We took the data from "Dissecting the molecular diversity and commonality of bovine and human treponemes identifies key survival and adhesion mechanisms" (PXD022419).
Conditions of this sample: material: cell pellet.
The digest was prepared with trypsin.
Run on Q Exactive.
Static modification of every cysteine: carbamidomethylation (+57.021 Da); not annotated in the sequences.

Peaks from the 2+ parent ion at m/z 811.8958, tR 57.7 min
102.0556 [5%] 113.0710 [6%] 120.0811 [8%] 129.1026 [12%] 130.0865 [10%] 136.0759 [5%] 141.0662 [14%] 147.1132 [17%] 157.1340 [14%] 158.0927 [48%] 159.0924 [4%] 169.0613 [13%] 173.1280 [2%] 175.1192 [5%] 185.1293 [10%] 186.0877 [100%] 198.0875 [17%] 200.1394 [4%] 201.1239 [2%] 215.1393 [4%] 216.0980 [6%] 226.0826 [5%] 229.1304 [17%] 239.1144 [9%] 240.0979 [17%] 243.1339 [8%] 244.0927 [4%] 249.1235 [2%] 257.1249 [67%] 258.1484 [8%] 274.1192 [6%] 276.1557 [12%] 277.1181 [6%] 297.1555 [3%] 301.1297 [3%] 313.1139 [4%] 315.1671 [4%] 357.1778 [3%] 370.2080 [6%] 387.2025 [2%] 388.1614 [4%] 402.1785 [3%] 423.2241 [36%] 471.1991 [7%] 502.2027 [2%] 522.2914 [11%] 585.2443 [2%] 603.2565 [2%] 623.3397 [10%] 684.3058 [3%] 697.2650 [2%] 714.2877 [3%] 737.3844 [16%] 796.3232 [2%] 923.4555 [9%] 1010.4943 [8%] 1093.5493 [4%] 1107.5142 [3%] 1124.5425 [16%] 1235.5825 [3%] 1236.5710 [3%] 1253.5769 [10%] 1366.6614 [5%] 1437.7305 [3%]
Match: NAALENSWNTVFEK
Conf.: confident
Competing matches: -
PTMs: none | Calculated mass: 1621.7736 Da | Mass error: +2.1 ppm | Matched intensity: 89% | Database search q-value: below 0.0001 | Protein: Transketolase (tkt, A0A0B7GWP7) | Observed mass: 1621.777 Da | Order taken from the database: N1-A2
Assignments:
102.0556 [5%] [imm E] 113.0710 [6%] [?] 120.0811 [8%] [imm F] 129.1026 [12%] [y1-H2O] 130.0865 [10%] [y1-NH3] 136.0759 [5%] [?] 141.0662 [14%] [?] 147.1132 [17%] [y1] 157.1340 [14%] [AL-CO internal] 158.0927 [48%] [a2] 159.0924 [4%] [imm W] 169.0613 [13%] [b2-NH3] 173.1280 [2%] [TV-CO internal] 175.1192 [5%] [?] 185.1293 [10%] [AL internal] 186.0877 [100%] [b2] 198.0875 [17%] [NT-H2O internal] 200.1394 [4%] [?] 201.1239 [2%] [TV internal] 215.1393 [4%] [LE-CO internal] 216.0980 [6%] [NT internal] 226.0826 [5%] [EN-H2O internal] 229.1304 [17%] [a3] 239.1144 [9%] [b3-H2O] 240.0979 [17%] [b3-NH3] 243.1339 [8%] [LE internal] 244.0927 [4%] [EN internal] 249.1235 [2%] [FE-CO internal] 257.1249 [67%] [b3] 258.1484 [8%] [y2-H2O] 274.1192 [6%] [SW internal] 276.1557 [12%] [y2] 277.1181 [6%] [FE internal] 297.1555 [3%] [NTV-H2O internal] 301.1297 [3%] [WN internal] 313.1139 [4%] [?] 315.1671 [4%] [NTV internal] 357.1778 [3%] [LEN internal] 370.2080 [6%] [b4] 387.2025 [2%] [?] 388.1614 [4%] [NSW internal] 402.1785 [3%] [WNT internal] 423.2241 [36%] [y3] 471.1991 [7%] [?] 502.2027 [2%] [NSWN internal] 522.2914 [11%] [y4] 585.2443 [2%] [?] 603.2565 [2%] [?] 623.3397 [10%] [y5] 684.3058 [3%] [?] 697.2650 [2%] [?] 714.2877 [3%] [?] 737.3844 [16%] [y6] 796.3232 [2%] [?] 923.4555 [9%] [y7] 1010.4943 [8%] [y8] 1093.5493 [4%] [?] 1107.5142 [3%] [y9-NH3] 1124.5425 [16%] [y9] 1235.5825 [3%] [y10-H2O] 1236.5710 [3%] [?] 1253.5769 [10%] [y10] 1366.6614 [5%] [y11] 1437.7305 [3%] [?]